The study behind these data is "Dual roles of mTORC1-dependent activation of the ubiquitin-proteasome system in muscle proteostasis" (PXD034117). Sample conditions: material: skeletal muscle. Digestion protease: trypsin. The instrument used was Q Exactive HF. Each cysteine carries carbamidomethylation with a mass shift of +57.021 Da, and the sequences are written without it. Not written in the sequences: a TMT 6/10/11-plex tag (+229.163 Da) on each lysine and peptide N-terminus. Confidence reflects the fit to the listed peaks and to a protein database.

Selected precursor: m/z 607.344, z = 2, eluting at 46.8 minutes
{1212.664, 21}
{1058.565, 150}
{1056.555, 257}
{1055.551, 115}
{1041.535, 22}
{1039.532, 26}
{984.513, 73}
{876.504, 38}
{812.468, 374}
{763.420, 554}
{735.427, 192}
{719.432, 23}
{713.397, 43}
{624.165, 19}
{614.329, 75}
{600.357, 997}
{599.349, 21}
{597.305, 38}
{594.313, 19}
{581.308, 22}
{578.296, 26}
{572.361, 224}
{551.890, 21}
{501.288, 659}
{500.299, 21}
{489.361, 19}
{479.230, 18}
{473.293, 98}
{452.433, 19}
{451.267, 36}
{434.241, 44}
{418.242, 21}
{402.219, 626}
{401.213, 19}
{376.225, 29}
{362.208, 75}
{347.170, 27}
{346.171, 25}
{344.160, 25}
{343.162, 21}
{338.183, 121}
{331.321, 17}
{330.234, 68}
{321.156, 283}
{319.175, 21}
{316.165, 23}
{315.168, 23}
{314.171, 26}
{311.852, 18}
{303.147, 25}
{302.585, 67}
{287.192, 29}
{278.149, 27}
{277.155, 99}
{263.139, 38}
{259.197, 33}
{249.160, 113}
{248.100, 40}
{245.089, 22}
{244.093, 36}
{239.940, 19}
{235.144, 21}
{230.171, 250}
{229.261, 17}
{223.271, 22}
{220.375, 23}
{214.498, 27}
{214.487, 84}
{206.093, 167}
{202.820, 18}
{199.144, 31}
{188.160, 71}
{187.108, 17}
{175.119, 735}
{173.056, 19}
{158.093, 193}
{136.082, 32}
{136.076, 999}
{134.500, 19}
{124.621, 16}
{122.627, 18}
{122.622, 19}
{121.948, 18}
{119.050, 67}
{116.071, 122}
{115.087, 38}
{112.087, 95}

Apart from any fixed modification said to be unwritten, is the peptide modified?
No, there is none to report.

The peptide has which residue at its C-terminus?
Arginine, i.e. R.

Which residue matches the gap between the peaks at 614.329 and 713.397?
They sit 99.068 apart, and that matches valine (V) (residue mass 99.068).

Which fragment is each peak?
136.076 -> imm. Y; 600.357 -> b4; 175.119 -> y1; 501.288 -> b3; 402.219 -> b2; 763.420 -> b5; 812.468 -> y6; 321.156 -> y2-17; 230.171 -> tag ion; 572.361 -> a4; 158.093 -> y1-17; 735.427 -> a5; 338.183 -> y2; 249.160 -> internal YI-28; 277.155 -> internal YI; 473.293 -> a3; 112.087 -> imm. R-17; 614.329 -> y4; 362.208 -> internal VVY; 434.241 -> y3-17; 713.397 -> y5; 597.305 -> y4-17; 876.504 -> b6; 263.139 -> internal VY; 451.267 -> y3; 259.197 -> a1; 199.144 -> internal VV; 287.192 -> b1; 376.225 -> internal VYI; 314.171 -> internal DVV; 235.144 -> internal VY-28

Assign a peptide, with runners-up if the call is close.
GDVVYIYR
Confidence: 0.99